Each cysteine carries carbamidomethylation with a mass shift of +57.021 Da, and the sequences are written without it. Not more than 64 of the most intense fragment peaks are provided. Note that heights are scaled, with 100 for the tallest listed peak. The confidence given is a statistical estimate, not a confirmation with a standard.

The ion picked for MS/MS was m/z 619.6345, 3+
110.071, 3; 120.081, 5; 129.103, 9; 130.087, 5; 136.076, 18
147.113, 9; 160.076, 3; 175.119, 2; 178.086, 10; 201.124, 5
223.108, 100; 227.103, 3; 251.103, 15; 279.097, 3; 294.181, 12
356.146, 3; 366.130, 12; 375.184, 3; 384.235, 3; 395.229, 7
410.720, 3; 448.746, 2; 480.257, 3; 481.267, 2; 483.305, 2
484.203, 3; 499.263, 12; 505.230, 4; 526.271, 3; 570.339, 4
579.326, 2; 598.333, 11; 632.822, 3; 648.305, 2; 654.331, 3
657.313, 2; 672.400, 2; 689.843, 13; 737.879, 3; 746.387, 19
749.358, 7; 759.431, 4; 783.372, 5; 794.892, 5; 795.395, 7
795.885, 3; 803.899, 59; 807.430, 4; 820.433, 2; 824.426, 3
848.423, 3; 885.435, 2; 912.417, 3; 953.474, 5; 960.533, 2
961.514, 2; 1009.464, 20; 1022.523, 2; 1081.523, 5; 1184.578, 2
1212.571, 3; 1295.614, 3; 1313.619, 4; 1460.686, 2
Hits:
* SYDINRVPEEQMTFK (confident, 99%)
Modified residues: none | Error: +2.3 ppm | Source protein: Fibroblast growth factor receptor 2 (FGFR2, P21802) | Taxon: Homo sapiens | Neutral mass: 1855.882 Da | Residues whose order the peaks leave open: none
What each peak is: 147.113 y1, 294.181 y2, 395.229 y3, 526.271 y4, 654.331 y5, 783.372 y6, 912.417 y7, 1009.464 y8, 632.822 y10^2+, 689.843 y11^2+, 746.387 y12^2+, 803.899 y13^2+, 885.435 y14^2+, 251.103 b2, 366.130 b3, 749.358 b6, 375.184 b6^2+, 848.423 b7, 129.103 y1-18, 130.087 y1-17, 737.879 y12-17^2+, 794.892 y13-18^2+, 1313.619 b11-18, 657.313 b11-18^2+, 223.108 a2, 820.433 a7, 227.103 int. PE, 279.097 int. YD, 356.146 int. PEE, 384.235 int. INR, 483.305 int. INRV, 484.203 int. PEEQ, 499.263 int. DINR, 120.081 imm. F, 136.076 imm. Y, 795.395 y13-18^2+ 13C

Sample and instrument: The biological source of the sample is Homo sapiens. Fragmentation used: HCD.